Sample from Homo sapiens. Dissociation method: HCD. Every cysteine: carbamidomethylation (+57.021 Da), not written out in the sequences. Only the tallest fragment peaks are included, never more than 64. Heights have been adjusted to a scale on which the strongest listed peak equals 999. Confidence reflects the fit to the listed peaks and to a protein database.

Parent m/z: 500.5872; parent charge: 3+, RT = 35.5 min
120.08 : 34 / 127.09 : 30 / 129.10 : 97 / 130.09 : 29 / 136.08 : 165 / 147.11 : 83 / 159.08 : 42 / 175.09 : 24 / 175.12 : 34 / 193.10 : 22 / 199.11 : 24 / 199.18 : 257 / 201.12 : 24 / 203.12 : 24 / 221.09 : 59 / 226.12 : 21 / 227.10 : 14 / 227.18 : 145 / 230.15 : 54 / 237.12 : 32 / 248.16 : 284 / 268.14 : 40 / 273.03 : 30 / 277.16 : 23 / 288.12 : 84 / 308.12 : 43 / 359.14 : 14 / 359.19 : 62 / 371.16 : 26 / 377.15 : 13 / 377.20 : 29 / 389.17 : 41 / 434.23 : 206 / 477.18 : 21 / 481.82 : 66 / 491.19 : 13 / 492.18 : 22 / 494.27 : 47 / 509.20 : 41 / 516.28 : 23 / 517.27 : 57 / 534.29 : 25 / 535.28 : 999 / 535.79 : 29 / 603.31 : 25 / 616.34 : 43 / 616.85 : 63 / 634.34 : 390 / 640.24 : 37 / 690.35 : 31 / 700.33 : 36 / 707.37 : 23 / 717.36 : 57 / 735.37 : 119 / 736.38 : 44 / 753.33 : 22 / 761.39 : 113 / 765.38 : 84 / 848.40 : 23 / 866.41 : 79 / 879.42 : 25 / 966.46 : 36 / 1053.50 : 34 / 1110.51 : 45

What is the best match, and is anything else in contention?
ILYGSSNMVTGETK, probability 0.99

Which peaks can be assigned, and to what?
| m/z | ion |
|---|---|
| 535.28 | y5 |
| 634.34 | y6 |
| 248.16 | y2 |
| 199.18 | a2 |
| 434.23 | y4 |
| 136.08 | imm Y |
| 227.18 | b2 |
| 735.37 | b7 |
| 129.10 | y1-18 |
| 288.12 | int TGE |
| 765.38 | y7 |
| 147.11 | y1 |
| 866.41 | b8 |
| 359.19 | y3-18 |
| 221.09 | int YG |
| 517.27 | y5-18 |
| 717.36 | b7-18 |
| 230.15 | y2-18 |
| 1110.51 | y11 |
| 308.12 | int YGS |
| 159.08 | int TG |
| 389.17 | int TGET |
| 268.14 | y5(2+) |
| 966.46 | y9 |
| 1053.50 | y10 |
| 130.09 | y1-17 |
| 377.20 | y3 |
| 879.42 | y8 |
| 534.29 | b5 |
| 603.31 | b6-18 |
| 201.12 | int VT |
| 848.40 | b8-18 |
| 277.16 | int LY |
| 516.28 | b5-18 |
| 193.10 | int YG-28 |